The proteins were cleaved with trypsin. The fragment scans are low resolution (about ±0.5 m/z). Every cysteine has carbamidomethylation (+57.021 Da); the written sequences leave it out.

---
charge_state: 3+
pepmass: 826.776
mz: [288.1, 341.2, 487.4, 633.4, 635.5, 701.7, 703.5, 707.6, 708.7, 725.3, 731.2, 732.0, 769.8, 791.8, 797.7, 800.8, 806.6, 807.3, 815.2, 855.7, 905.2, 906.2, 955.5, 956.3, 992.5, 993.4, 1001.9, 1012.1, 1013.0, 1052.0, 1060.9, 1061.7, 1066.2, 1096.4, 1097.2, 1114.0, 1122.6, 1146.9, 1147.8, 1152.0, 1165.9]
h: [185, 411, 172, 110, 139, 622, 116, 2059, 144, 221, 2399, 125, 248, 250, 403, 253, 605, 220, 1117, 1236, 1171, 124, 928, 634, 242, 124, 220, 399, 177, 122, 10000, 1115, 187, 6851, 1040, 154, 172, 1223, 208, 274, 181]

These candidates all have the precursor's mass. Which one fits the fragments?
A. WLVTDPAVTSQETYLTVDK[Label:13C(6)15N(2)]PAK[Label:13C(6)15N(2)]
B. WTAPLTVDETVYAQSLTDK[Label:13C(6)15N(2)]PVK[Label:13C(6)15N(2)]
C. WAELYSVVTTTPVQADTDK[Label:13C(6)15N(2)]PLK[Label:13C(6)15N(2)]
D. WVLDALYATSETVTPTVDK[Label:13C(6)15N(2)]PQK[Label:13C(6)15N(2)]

The answer is WTAPLTVDETVYAQSLTDK[Label:13C(6)15N(2)]PVK[Label:13C(6)15N(2)], option B. Matched b and y ions by option: 3 for A, 14 for B, 2 for C and 2 for D.

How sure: 0.99
Interpreted peaks:
mz,ion
341.2,b3-H2O
707.6,y19³⁺
731.2,y20³⁺
797.7,y14²⁺
855.7,y15²⁺
905.2,y16²⁺
955.5,y17²⁺
1012.1,y18²⁺
1060.9,y19²⁺
1096.4,y20²⁺
1146.9,y21²⁺